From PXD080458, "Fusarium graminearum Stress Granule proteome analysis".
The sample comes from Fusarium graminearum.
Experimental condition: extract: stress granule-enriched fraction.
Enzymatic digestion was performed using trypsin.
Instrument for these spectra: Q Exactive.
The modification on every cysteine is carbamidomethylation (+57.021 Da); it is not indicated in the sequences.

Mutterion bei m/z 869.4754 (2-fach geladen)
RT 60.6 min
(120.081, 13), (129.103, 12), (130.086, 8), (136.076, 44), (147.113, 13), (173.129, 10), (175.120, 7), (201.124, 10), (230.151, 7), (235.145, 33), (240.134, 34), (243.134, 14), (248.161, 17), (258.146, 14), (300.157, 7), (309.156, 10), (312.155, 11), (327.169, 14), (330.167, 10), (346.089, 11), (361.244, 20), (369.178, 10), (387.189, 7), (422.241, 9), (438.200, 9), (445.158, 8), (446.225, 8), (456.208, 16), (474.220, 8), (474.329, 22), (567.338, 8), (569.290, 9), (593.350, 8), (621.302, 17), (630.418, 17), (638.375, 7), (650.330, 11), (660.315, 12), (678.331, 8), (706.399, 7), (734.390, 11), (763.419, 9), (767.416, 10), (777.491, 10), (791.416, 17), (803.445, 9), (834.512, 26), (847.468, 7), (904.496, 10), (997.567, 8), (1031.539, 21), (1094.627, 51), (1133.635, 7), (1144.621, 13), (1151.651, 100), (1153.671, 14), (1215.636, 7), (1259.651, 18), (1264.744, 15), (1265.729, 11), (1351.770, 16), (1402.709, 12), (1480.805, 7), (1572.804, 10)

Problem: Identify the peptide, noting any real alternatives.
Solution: GSIESIGPYGFGVILTK
How sure: 99%

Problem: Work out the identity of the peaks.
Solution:
m/z 147.113: y1
m/z 248.161: y2
m/z 361.244: y3
m/z 474.329: y4
m/z 630.418: y6
m/z 777.491: y7
m/z 834.512: y8
m/z 997.567: y9
m/z 1094.627: y10
m/z 1151.651: y11
m/z 1264.744: y12
m/z 1351.770: y13
m/z 1480.805: y14
m/z 258.146: b3
m/z 387.189: b4
m/z 474.220: b5
m/z 129.103: y1-H2O
m/z 130.086: y1-NH3
m/z 1133.635: y11-H2O
m/z 240.134: b3-H2O
m/z 369.178: b4-H2O
m/z 456.208: b5-H2O
m/z 569.290: b6-H2O
m/z 230.151: a3
m/z 446.225: a5
m/z 173.129: int. SI-CO
m/z 201.124: int. SI
m/z 243.134: int. IE
m/z 312.155: int. SIE-H2O
m/z 330.167: int. SIE
m/z 621.302: int. PYGFGV
m/z 120.081: imm F
m/z 136.076: imm Y

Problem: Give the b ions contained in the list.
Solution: b3, b4 and b5.

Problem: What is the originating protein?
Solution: NADH-ubiquinone oxidoreductase chain 5 (nad5, A0A0E3SY00, Gibberella zeae), residues 583 to 599.

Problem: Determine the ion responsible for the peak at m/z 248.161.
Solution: m/z 248.161: y2, the last 2 residues (TK), charge 1+.

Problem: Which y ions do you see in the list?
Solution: y1, y2, y3, y4, y6, y7, y8, y9, y10, y11, y12, y13 and y14.